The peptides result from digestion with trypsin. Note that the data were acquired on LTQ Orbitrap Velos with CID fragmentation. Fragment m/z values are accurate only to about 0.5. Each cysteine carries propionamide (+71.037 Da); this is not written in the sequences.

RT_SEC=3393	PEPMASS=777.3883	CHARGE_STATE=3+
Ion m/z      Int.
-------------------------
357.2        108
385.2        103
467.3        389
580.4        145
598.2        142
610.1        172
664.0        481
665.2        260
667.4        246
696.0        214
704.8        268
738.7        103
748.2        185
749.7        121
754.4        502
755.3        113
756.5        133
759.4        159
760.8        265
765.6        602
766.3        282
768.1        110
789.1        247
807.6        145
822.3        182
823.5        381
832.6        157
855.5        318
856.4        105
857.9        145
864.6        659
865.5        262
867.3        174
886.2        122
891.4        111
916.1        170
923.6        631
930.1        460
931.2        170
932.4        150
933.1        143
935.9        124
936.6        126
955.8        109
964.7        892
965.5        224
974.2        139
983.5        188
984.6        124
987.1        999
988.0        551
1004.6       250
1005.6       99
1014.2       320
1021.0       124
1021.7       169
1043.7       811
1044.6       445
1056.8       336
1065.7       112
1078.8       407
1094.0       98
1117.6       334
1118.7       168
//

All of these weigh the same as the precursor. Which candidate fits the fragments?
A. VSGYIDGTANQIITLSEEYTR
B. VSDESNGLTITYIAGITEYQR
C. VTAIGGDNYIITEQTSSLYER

Candidate C: VTAIGGDNYIITEQTSSLYER. Matching b and y ions: 2 for A, 2 for B and 13 for C.

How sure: 99%
Ion assignments: 385.2 (b4), 467.3 (y3), 580.4 (y4), 610.1 (b12²⁺), 664.0 (y11²⁺), 667.4 (y5), 738.7 (b14²⁺), 754.4 (y6), 755.3 (y6 iso1), 789.1 (b15²⁺), 823.5 (b16-H2O²⁺), 832.6 (b16²⁺), 855.5 (y7), 856.4 (y7 iso1), 891.4 (b9), 923.6 (b18-H2O²⁺), 983.5 (y8), 984.6 (y8 iso1), 1004.6 (b10), 1005.6 (b10 iso1), 1014.2 (b19²⁺), 1065.7 (y19²⁺), 1078.8 (b20²⁺), 1117.6 (b11), 1118.7 (b11 iso1)